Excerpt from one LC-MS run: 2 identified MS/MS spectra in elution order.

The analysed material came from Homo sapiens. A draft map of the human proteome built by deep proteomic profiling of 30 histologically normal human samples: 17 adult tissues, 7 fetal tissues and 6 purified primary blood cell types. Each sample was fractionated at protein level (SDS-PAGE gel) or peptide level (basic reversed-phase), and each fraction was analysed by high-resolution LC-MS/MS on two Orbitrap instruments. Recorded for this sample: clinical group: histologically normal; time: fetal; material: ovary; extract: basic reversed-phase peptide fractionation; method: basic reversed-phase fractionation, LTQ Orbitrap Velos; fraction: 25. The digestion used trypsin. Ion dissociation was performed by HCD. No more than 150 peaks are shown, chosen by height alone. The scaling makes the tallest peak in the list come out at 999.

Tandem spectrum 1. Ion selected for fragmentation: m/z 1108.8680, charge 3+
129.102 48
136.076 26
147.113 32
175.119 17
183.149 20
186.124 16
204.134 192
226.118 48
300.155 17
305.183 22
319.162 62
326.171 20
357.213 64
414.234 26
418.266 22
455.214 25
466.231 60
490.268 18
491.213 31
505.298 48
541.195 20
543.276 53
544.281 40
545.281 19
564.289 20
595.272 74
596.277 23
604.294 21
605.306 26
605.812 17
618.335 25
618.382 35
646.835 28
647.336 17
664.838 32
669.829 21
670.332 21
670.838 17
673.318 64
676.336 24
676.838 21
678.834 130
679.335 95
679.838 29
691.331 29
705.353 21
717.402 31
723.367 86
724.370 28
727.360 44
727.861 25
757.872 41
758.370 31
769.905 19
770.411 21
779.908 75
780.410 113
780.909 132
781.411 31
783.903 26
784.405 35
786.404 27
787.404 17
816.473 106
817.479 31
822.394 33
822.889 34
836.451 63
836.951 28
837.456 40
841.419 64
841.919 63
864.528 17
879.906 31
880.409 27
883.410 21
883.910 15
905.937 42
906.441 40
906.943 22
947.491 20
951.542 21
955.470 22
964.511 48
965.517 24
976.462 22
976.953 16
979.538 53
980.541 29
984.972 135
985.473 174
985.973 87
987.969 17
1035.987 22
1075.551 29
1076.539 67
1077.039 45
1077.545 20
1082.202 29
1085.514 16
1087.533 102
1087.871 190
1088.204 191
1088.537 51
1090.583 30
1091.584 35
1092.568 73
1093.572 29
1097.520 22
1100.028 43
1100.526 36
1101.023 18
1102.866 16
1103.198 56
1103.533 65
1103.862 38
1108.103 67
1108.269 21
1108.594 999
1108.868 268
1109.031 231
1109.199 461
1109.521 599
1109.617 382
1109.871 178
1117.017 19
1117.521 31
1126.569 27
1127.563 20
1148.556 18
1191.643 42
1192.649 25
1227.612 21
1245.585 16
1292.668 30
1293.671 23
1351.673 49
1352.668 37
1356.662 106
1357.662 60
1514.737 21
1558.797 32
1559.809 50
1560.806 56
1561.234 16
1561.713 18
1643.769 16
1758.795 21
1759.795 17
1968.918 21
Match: KRGFEVVYM[+15.9949]TEPIDEYC[+57.0215]VQQLKEFDGK
How sure: 99%
PTMs: oxidation on M9 and carbamidomethylation on C17
Formula: C148H226N36O47S2
Precursor error: -0.6 ppm
Taxon: Homo sapiens
Explained peaks: y1-H2O (129.102), imm Y (136.076), y1 (147.113), y2-H2O (186.124), y2 (204.134), y3 (319.162), int PID (326.171), int EPID (455.214), y4 (466.231), b8²⁺ (490.268), int YM[+15.9949]TE (541.195), y5 (595.272), y5 iso1 (596.277), b10-H2O²⁺ (605.306), b10-H2O²⁺ iso1 (605.812), b5 (618.335), b11-H2O²⁺ (669.829), b11-H2O²⁺ iso1 (670.332), b11-H2O²⁺ iso2 (670.838), y11²⁺ (676.336), y11²⁺ iso1 (676.838), b11²⁺ (678.834), b11²⁺ iso1 (679.335), b11²⁺ iso2 (679.838), y6-H2O (705.353), b6 (717.402), y6 (723.367), y6 iso1 (724.370), b12²⁺ (727.360), b12²⁺ iso1 (727.861), y12²⁺ (757.872), y12²⁺ iso1 (758.370), b13²⁺ (783.903), b13²⁺ iso1 (784.405), b7 (816.473), b7 iso1 (817.479), y13²⁺ (822.394), y13²⁺ iso1 (822.889), y7 (836.451), y7 iso1 (837.456), b14²⁺ (841.419), b14²⁺ iso1 (841.919), y14²⁺ (879.906), y14²⁺ iso1 (880.409), b15²⁺ (905.937), b15²⁺ iso1 (906.441), b15²⁺ iso2 (906.943), y8-NH3 (947.491), a8 (951.542), y8 (964.511), y8 iso1 (965.517), y16-NH3²⁺ (976.462), b8 (979.538), b8 iso1 (980.541), y16²⁺ (984.972), y16²⁺ iso1 (985.473), y16²⁺ iso2 (985.973), y9-NH3 (1075.551), precursor-CH4SO³⁺ (1087.533), precursor-CH4SO³⁺ iso1 (1087.871), precursor-CH4SO³⁺ iso2 (1088.204), precursor-CH4SO³⁺ iso3 (1088.537), y9 (1092.568), y9 iso1 (1093.572), y18²⁺ (1100.028), y18²⁺ iso1 (1100.526), y18²⁺ iso2 (1101.023), precursor-H2O³⁺ (1102.866), precursor-NH3³⁺ (1103.198), precursor-NH3³⁺ iso1 (1103.533), precursor-NH3³⁺ iso2 (1103.862), precursor³⁺ (1108.868), precursor³⁺ iso1 (1109.199), b18²⁺ (1117.017), b18²⁺ iso1 (1117.521), b9 (1126.569), b9 iso1 (1127.563), y10 (1191.643), y10 iso1 (1192.649), b10 (1227.612), b11-CH4SO (1292.668), b11-CH4SO iso1 (1293.671), y11 (1351.673), y11 iso1 (1352.668), b11 (1356.662), b11 iso1 (1357.662), y12 (1514.737), b25²⁺ (1561.234), y13 (1643.769), y14 (1758.795), y14 iso1 (1759.795), y16 (1968.918)

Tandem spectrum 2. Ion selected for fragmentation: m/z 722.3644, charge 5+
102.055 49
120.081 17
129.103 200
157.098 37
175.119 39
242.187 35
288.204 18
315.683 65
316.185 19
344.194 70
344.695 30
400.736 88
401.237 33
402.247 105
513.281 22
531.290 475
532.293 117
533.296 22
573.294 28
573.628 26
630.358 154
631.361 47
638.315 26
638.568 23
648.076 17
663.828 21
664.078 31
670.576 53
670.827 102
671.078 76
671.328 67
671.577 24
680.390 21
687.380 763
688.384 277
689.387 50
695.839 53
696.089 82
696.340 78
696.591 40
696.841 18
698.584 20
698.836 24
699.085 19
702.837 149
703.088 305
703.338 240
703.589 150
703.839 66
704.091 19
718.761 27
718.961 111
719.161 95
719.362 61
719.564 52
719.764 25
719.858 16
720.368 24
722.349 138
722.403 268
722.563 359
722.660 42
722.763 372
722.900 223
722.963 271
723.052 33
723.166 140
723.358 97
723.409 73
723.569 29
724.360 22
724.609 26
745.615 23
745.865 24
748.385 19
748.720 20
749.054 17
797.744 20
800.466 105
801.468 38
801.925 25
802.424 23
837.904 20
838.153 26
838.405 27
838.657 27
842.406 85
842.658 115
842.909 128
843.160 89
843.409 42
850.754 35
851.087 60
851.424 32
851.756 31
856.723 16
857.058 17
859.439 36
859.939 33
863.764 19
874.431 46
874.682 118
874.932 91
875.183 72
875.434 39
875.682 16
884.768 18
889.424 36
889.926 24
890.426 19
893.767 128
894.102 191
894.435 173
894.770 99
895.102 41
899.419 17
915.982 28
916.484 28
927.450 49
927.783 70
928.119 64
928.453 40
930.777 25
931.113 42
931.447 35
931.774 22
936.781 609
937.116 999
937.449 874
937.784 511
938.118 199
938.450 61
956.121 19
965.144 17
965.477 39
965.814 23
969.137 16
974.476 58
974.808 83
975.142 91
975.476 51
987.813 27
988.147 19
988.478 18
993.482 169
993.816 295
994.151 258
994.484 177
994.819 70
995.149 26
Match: IKEFQEKIDKVEDDIFQHFC[+57.0215]EEIGVENIR
How sure: 99%
PTMs: carbamidomethylation on C20
Formula: C160H247N41O52S
Precursor error: +5.3 ppm
Taxon: Homo sapiens
Explained peaks: imm E (102.055), imm F (120.081), int GV-CO (129.103), int GV (157.098), y1 (175.119), b2 (242.187), y2 (288.204), y5²⁺ (315.683), y5²⁺ iso1 (316.185), y6²⁺ (344.194), y6²⁺ iso1 (344.695), y7²⁺ (400.736), y7²⁺ iso1 (401.237), y3 (402.247), y4-H2O (513.281), y4 (531.290), y4 iso1 (532.293), y4 iso2 (533.296), b14³⁺ (573.294), b14³⁺ iso1 (573.628), y5 (630.358), y5 iso1 (631.361), y6 (687.380), y6 iso1 (688.384), y6 iso2 (689.387), precursor-H2O⁵⁺ (718.761), precursor-NH3⁵⁺ (718.961), precursor-NH3⁵⁺ iso1 (719.161), precursor-NH3⁵⁺ iso2 (719.362), precursor-NH3⁵⁺ iso3 (719.564), b18³⁺ (748.385), b18³⁺ iso1 (748.720), b18³⁺ iso2 (749.054), y7 (800.466), y7 iso1 (801.468), b13²⁺ (801.925), b13²⁺ iso1 (802.424), b20³⁺ (850.754), b20³⁺ iso1 (851.087), b20³⁺ iso2 (851.424), b20³⁺ iso3 (851.756), b14²⁺ (859.439), b14²⁺ iso1 (859.939), y14²⁺ (889.424), y14²⁺ iso1 (889.926), y14²⁺ iso2 (890.426), b21³⁺ (893.767), b21³⁺ iso1 (894.102), b21³⁺ iso2 (894.435), b21³⁺ iso3 (894.770), b15²⁺ (915.982), b15²⁺ iso1 (916.484), b22³⁺ (936.781), b22³⁺ iso1 (937.116), b22³⁺ iso2 (937.449), b22³⁺ iso3 (937.784), b23³⁺ (974.476), b23³⁺ iso1 (974.808), b23³⁺ iso2 (975.142), b23³⁺ iso3 (975.476), b24³⁺ (993.482), b24³⁺ iso1 (993.816), b24³⁺ iso2 (994.151), b24³⁺ iso3 (994.484)